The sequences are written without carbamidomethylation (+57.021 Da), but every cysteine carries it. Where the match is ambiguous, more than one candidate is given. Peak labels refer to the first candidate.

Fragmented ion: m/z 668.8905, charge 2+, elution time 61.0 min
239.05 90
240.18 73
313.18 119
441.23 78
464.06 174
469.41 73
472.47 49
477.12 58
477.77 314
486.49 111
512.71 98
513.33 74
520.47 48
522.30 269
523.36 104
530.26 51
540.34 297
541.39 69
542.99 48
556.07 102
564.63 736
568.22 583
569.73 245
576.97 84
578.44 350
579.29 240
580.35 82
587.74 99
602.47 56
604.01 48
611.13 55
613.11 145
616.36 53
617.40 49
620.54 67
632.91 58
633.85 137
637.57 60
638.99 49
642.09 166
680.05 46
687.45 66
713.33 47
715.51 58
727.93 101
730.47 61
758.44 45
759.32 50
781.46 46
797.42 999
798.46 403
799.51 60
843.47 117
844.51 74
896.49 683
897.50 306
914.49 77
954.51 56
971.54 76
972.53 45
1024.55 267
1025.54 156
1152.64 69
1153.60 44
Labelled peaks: y_4 579.29; y_6 797.42; y_7 896.49; y_8 1024.55; y_9 1152.64; y_9++ 576.97; y_10++ 633.85; b_3 313.18; b_4 441.23; b_5 540.34; b_6 687.45; b_7 758.44; b_8 914.49; b_10++ 578.44; b_5-H2O 522.30; a_7 730.47; y_8++ or b_9-H2O++ 512.71; b_5 isotope 541.39; y_4 isotope 580.35; y_6 isotope 798.46; y_7 isotope 897.50; y_9 isotope 1153.60
Putative peptide: AIQKVFARQIY
Conf.: 0.99
Modified residues: none
Formula: C63H101N17O15
Calculated mass: 1335.7663 Da
Mass error: +0.1 ppm
Share of listed intensity explained: 50%
Bond coverage: 9 of 10
Protein match: Enolase 1-1 (eno101, P40370)
Residues: 2-12
Residues whose order the peaks leave open: Q9-I10

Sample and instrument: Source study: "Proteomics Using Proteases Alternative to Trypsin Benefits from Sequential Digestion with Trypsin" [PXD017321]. Taxon: Schizosaccharomyces pombe OY26. The instrument was LTQ Orbitrap Elite, and the fragmentation method was CID. Fragments were measured at unit resolution, so match them within 0.5 m/z.